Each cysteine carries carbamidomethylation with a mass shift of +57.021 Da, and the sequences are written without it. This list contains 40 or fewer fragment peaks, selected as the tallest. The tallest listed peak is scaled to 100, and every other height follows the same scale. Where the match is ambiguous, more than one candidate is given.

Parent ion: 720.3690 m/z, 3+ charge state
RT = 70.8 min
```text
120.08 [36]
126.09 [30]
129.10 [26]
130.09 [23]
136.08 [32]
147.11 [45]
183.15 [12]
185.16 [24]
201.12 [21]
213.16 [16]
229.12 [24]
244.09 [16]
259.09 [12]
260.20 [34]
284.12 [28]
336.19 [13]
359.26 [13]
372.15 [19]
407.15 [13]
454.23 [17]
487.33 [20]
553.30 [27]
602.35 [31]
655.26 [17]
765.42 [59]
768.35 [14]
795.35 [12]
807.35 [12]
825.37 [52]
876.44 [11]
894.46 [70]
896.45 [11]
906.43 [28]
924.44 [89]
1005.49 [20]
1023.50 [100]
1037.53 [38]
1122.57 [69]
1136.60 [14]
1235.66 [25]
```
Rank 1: no peptide assigned
Neutral mass: 2158.085 Da

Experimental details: Digestion protease: trypsin. Fragmentation used: HCD.